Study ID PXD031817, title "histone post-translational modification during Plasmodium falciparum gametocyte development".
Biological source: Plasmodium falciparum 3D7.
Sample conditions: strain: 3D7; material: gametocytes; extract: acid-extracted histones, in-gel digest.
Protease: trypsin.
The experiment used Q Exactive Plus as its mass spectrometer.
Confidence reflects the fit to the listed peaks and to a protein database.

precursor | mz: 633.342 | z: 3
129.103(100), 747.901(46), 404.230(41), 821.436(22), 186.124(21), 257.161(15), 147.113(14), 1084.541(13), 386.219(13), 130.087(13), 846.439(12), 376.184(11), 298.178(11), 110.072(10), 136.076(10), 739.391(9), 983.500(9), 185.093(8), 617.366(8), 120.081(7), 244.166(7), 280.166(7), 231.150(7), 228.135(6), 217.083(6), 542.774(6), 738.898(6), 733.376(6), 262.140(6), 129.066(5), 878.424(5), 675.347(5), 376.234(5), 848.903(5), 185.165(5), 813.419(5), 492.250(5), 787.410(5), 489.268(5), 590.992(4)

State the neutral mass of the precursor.
By the relation M = (m/z − 1.00728) × 3, M is 1897.004 Da.

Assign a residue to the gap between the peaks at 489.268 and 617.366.
A gap of 128.098 fits lysine (K), residue mass 128.095.

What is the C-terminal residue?
Lysine [K].

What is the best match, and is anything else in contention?
1) AGKFPSLITHNDKINDK [99%]

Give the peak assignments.
y1-H2O: 129.103
y13^2: 747.901
b4: 404.230
y14^2: 821.436
int. GK: 186.124
b3: 257.161
y1: 147.113
y9: 1084.541
b4-H2O: 386.219
y1-NH3: 130.087
y7: 846.439
y3: 376.184
int. PSL: 298.178
immonium H: 110.072
y13-NH3^2: 739.391
y8: 983.500
int. PS: 185.093
y5: 617.366
b3-H2O^2: 120.081
int. PSL-H2O: 280.166
int. IN: 228.135
y9^2: 542.774
y13-H2O^2: 738.898
y2: 262.140
b2: 129.066
a4: 376.234
y8^2: 492.250
y4: 489.268

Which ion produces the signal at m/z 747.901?
That's y13^2 at m/z 747.901, in other words the last 13 residues (PSLITHNDKINDK), charge 2+.